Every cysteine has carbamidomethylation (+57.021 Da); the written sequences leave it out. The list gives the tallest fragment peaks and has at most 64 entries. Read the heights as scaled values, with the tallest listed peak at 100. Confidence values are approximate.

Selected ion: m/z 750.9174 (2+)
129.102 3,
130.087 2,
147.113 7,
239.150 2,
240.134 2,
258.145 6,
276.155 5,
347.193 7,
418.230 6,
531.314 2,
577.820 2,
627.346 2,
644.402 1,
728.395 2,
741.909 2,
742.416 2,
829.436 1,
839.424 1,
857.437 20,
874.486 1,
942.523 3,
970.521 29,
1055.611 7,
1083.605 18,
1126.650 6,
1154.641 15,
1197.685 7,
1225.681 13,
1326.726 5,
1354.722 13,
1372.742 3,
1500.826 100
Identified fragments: 147.113 -> y_1 +K, 276.155 -> y_2 +E, 347.193 -> y_3 +A, 418.230 -> y_4 +A, 531.314 -> y_5 +L, 644.402 -> y_6 +L, 874.486 -> y_8 +TE, 627.346 -> b_5, 728.395 -> b_6 +T, 857.437 -> b_7 +E, 970.521 -> b_8 +L, 1083.605 -> b_9 +L, 1154.641 -> b_10 +A, 577.820 -> b_10++, 1225.681 -> b_11 +A, 1354.722 -> b_12 +E, 129.102 -> y_1-H2O, 130.087 -> y_1-NH3, 258.145 -> y_2-H2O, 239.150 -> b_2-NH3, 839.424 -> b_7-H2O, 942.523 -> a_8, 1055.611 -> a_9, 1126.650 -> a_10, 1197.685 -> a_11, 1326.726 -> a_12, 741.909 -> precursor-H2O++, 1500.826 -> precursor, 742.416 -> precursor-H2O++ iso1
Candidate: VRELETELLAAEK, firm
PTMs: none | Formula: C65H113N17O23 | Calculated monoisotopic mass: 1499.8195 Da | Matched intensity: 98% | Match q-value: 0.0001 | Order taken from the database: V1-E5

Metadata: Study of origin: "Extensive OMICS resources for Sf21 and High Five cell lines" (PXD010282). Species listed for the study: Spodoptera frugiperda and Trichoplusia ni. Protein cleavage by trypsin. Where isotope peaks gave a fragment's charge, it was converted to its singly charged m/z.